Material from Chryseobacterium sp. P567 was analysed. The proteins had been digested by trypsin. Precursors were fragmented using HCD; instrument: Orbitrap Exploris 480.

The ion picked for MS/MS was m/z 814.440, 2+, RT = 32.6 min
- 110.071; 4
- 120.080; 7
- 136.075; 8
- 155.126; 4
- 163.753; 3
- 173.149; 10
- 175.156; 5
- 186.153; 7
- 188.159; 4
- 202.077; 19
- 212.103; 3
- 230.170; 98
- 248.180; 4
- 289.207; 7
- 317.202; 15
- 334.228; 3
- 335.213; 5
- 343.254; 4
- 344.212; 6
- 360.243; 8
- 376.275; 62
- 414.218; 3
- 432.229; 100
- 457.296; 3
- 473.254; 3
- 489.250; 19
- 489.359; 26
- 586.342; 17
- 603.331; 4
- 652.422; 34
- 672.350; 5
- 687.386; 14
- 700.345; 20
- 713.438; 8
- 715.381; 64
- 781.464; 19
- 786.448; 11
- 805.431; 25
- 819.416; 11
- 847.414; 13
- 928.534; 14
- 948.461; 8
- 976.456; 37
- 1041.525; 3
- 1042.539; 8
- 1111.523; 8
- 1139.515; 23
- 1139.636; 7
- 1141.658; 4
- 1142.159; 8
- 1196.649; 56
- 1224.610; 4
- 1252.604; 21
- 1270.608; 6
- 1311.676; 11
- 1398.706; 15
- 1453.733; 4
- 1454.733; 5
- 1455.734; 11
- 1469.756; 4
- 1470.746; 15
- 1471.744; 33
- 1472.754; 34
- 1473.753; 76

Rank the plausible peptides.
- (+229.16)-SDGPNFEYLK(+229.16): 99%

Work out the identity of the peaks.
- Imm-F, 120.080
- Imm-Y, 136.075
- int(PN), 212.103
- tag ion, 230.170
- a1, 289.207
- b1, 317.202
- y1, 376.275
- b2-H2O, 414.218
- b2, 432.229
- b3, 489.250
- y2, 489.359
- y3, 652.422
- a5, 672.350
- b5, 700.345
- y4, 781.464
- parent-H2O++, 805.431
- a6, 819.416
- b6, 847.414
- y5, 928.534
- a7, 948.461
- b7, 976.456
- a8, 1111.523
- b8, 1139.515
- y7, 1139.636
- y8, 1196.649
- a9, 1224.610
- b9, 1252.604
- y9, 1311.676

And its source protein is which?
YicC family protein (EU348_06065, A0A411DK90, Chryseobacterium indologenes), residues 96 to 105.